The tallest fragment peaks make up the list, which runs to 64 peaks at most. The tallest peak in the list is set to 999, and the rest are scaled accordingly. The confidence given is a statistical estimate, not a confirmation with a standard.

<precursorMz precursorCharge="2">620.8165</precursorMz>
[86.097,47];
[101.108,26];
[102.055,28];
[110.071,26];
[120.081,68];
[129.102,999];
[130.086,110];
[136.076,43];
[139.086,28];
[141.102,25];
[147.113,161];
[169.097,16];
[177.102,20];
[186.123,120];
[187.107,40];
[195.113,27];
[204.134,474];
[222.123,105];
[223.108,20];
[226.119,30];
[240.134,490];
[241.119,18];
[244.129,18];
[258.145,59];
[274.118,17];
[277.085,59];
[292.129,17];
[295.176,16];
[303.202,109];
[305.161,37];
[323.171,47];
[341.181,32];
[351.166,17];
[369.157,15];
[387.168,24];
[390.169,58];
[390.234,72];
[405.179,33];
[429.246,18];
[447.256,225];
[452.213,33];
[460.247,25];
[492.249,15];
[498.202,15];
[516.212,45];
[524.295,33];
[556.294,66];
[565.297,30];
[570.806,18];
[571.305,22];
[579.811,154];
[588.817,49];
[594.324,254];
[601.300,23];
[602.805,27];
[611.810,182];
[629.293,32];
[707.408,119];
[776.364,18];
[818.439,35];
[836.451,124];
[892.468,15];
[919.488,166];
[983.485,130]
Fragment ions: 147.113 (y1), 204.134 (y2), 303.202 (y3), 390.234 (y4), 447.256 (y5), 594.324 (y6), 707.408 (y7), 836.451 (y8), 983.485 (y9), 492.249 (y9(2+)), 556.294 (y10(2+)), 258.145 (b2), 405.179 (b3), 129.102 (y1-18), 130.086 (y1-17), 186.123 (y2-18), 187.107 (y2-17), 429.246 (y5-18), 818.439 (y8-18), 919.488 (y9-64), 460.247 (y9-64(2+)), 524.295 (y10-64(2+)), 240.134 (b2-18), 241.119 (b2-17), 341.181 (b3-64), 387.168 (b3-18), 516.212 (b4-18), 629.293 (b5-18), 776.364 (b6-18), 102.055 (a1), 588.817 (precursor-64(2+)), 611.810 (precursor-18(2+)), 226.119 (int GSV-18), 244.129 (int GSV), 274.118 (int FGS-18), 277.085 (int M(+15.99)E), 292.129 (int FGS), 390.169 (int M(+15.99)EL), 86.097 (imm(L/I)), 101.108 (imm(K)), 120.081 (imm(F))
ID: EKM(+15.99)ELFGSVGK
Reliability: 99%
Molecular formula: C54H89N13O18S
Theoretical neutral mass: 1239.6169 Da
Precursor error: +1.2 ppm
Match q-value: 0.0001
Taxon: Roseburia intestinalis

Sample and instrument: The sample analysed here came from Roseburia intestinalis L1-82. Conditions of this sample: strain: L1-82; genome: PRJNA30005; medium: YCFA with 0.5% glucose; time: mid-exponential phase. Digestion enzyme: trypsin. Precursors were fragmented using HCD; instrument: Q Exactive.